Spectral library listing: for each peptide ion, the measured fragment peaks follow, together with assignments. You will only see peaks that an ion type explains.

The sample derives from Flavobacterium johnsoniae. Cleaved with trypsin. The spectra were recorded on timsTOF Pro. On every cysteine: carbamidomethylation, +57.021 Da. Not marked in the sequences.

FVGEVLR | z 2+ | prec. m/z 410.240
219.149,"1.73" = a2+
271.175,"3.26" = y2-NH3+
286.139,"3.69" = internal VGE
370.245,"2.52" = y3-NH3+
387.272,"10.16" = y3+
498.300,"2.93" = y4-H2O+
516.314,"5.31" = y4+
556.306,"3.15" = y5-NH3+
573.336,"100.00" = y5+
655.380,"1.74" = y6-NH3+
672.402,"25.76" = y6+
ID confidence: 99%

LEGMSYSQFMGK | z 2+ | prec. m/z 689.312
204.136,"2.19" = y2+
215.139,"11.74" = a2+
243.134,"15.17" = b2+
300.155,"39.67" = b3+
318.114,"3.01" = internal EGM
335.175,"12.88" = y3+
363.167,"3.38" = internal SQF
403.202,"6.06" = a4+
431.196,"4.52" = b4+
466.195,"1.90" = internal SYSQ
482.242,"19.40" = y4+
500.221,"2.10" = b5-H2O+
518.226,"3.90" = b5+
593.276,"4.19" = y5-NH3+
610.303,"9.99" = y5+
697.335,"44.82" = y6+
860.400,"39.14" = y7+
896.383,"2.75" = b8+
947.430,"98.29" = y8+
1043.450,"3.18" = b9+
1078.473,"15.56" = y9+
1117.482,"10.55" = y10-H2O+
1135.494,"100.00" = y10+
1246.529,"5.22" = y11-H2O+
1264.538,"21.03" = y11+
1377.621,"20.15" = parent+
ID confidence: 99%

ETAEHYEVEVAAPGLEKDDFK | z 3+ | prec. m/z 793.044
294.181,"6.24" = y2+
524.237,"1.03" = y4+
568.233,"4.00" = b5+
652.334,"3.40" = y5+
731.307,"2.80" = b6+
781.379,"7.78" = y6+
787.044,"3.22" = parent-H2O+++
842.329,"2.26" = b7-H2O+
860.326,"2.73" = b7+
863.391,"1.01" = b16++
905.459,"2.14" = y16++
951.485,"4.86" = y8+
959.406,"8.29" = b8+
1030.527,"4.11" = y9-H2O+
1033.456,"2.51" = b19-H2O++
1042.477,"1.41" = b19++
1048.529,"62.65" = y9+
1088.456,"30.71" = b9+
1119.581,"16.96" = y10+
1169.519,"6.77" = b10-H2O+
1187.520,"24.72" = b10+
1190.614,"7.20" = y11+
1240.564,"3.31" = b11-H2O+
1258.572,"18.80" = b11+
1289.675,"1.74" = y12+
1329.587,"5.24" = b12+
1946.929,"6.21" = y17+
2083.946,"13.53" = b19+
2147.026,"4.28" = y19+
2248.068,"2.97" = y20+
2377.121,"100.00" = parent+
ID confidence: 99%